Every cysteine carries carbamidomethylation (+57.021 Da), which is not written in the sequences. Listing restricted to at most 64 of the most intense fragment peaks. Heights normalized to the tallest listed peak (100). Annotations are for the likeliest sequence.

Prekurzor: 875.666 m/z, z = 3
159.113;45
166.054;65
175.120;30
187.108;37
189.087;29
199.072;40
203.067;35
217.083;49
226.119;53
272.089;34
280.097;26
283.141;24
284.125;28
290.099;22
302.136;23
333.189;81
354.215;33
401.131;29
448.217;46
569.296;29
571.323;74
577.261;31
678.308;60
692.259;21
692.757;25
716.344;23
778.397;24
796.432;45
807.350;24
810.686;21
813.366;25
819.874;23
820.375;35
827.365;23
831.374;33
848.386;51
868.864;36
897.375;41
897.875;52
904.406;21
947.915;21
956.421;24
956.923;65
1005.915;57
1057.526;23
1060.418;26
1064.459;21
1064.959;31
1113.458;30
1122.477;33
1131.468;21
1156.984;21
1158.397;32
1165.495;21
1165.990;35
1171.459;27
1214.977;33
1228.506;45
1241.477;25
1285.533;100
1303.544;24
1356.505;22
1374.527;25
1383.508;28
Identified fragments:
m/z 159.113: a2
m/z 175.120: y1
m/z 187.108: b2
m/z 226.119: int(GPA)
m/z 272.089: int(SDS-H2O)
m/z 283.141: int(GPQ)
m/z 284.125: b3-H2O
m/z 290.099: int(SDS)
m/z 302.136: b3
m/z 333.189: y3
m/z 354.215: int(PQK)
m/z 448.217: y4
m/z 577.261: y5
m/z 678.308: y6
m/z 692.259: y13-H3PO4++
m/z 692.757: y13-H3PO4++ iso1
m/z 807.350: y7
m/z 868.864: y16-H3PO4++
m/z 897.375: y17-H3PO4++
m/z 897.875: y17-H3PO4++ iso1
m/z 1113.458: y21-H3PO4++
m/z 1158.397: y10-H3PO4
m/z 1383.508: y13-H3PO4
Likeliest peptide: VSDSESEGPQKGPAS(+79.97)DS(+79.97)ETEDASR 0.98
Modifications: phosphorylation on S15 and phosphorylation on S17
Formula: C96H155N29O53P2
Explained intensity: 37%
Bonds covered: 8 of 23
Neutral mass: 2623.976 Da

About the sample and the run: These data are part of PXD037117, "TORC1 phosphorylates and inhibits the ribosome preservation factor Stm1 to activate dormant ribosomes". Organisms in this study: Saccharomyces cerevisiae and Homo sapiens. Recorded for this sample: extract: phosphopeptides (Fe(III)-IMAC enrichment). Acquired on Orbitrap Fusion Lumos.